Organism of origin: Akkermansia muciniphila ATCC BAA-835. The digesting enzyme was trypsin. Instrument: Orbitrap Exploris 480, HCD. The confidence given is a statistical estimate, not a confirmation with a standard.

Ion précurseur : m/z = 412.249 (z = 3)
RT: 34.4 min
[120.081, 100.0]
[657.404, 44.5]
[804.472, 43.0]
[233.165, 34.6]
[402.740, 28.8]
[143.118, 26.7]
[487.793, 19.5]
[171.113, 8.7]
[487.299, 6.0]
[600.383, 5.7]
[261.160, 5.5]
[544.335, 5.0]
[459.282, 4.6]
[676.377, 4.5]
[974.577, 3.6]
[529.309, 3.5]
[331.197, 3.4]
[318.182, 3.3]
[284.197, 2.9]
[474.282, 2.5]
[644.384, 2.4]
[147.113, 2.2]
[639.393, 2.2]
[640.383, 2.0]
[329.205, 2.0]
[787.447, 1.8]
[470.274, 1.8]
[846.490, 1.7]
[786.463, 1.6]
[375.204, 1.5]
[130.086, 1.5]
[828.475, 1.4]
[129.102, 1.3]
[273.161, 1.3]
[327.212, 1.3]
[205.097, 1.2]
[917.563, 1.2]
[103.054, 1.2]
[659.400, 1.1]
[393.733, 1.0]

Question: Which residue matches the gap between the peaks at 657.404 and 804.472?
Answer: Between the peaks lies a gap of 147.068, matching phenylalanine (F), for which the residue mass is 147.068.

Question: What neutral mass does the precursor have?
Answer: (m/z − 1.00728) × 3 = 1233.725 Da.

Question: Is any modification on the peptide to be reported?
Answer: No modification to report.

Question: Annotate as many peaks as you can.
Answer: imm. F at 120.081; y6 at 657.404; y7 at 804.472; a2 at 233.165; y7^2 at 402.740; int(LG-28) at 143.118; y9^2 at 487.793; int(LG) at 171.113; y4 at 487.299; y5 at 600.383; b2 at 261.160; y10^2 at 544.335; y8^2 at 459.282; y9 at 974.577; y3 at 331.197; b3 at 318.182; int(LGL) at 284.197; int(FGIR) at 474.282; y1 at 147.113; y6-18 at 639.393; y6-17 at 640.383; y6^2 at 329.205; y7-17 at 787.447; y4-17 at 470.274; y7-18 at 786.463; int(GLFG) at 375.204; y1-17 at 130.086; y1-18 at 129.102; int(GIR) at 327.212; int(FG) at 205.097; y8 at 917.563; y7-18^2 at 393.733

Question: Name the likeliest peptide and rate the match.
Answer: {"FLGLFGIRPSK": "very strong"}

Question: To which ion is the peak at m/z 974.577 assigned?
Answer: m/z 974.577 corresponds to y9, i.e. the last 9 residues (GLFGIRPSK), charge 1+.

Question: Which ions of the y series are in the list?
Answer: y1, y3, y4, y5, y6, y7, y8, y9 and y10.

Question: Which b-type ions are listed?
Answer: b2 and b3.